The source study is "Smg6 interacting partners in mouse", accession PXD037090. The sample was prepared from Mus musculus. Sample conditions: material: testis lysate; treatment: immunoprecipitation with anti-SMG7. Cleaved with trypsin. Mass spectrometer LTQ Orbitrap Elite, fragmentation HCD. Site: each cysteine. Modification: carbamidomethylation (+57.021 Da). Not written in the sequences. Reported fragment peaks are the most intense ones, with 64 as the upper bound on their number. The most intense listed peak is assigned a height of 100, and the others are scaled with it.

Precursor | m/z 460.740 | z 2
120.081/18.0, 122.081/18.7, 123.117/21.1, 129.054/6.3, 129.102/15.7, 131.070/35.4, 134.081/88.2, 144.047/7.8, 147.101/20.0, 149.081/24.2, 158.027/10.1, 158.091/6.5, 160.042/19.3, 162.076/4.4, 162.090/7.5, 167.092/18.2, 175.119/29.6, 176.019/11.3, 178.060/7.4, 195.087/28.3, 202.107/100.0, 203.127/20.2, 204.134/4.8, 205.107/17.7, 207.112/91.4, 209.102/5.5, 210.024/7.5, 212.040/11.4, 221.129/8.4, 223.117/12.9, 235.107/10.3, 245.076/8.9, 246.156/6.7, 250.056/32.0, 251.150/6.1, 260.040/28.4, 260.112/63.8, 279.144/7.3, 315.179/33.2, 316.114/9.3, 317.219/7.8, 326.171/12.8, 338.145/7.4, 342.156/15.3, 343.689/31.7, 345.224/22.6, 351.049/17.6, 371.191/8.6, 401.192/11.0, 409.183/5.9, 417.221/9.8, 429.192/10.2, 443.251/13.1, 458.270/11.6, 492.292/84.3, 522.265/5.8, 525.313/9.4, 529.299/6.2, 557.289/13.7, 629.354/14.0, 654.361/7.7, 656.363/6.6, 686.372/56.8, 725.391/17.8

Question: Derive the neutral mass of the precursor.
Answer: 919.465 Da, which is the difference m/z − 1.00728 multiplied by 2.

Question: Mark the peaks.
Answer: 175.12 -> y1; 246.16 -> y2; 345.22 -> y3; 492.29 -> y4; 629.35 -> y5; 315.18 -> y5(2+); 686.37 -> y6; 343.69 -> y6(2+); 417.22 -> y7(2+); 235.11 -> b2; 429.19 -> b4; 158.09 -> y1-NH3; 207.11 -> a2; 401.19 -> a4; 342.16 -> FGH internal; 120.08 -> F immonium

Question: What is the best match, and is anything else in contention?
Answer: SFGHFVAR
How sure: high, 99%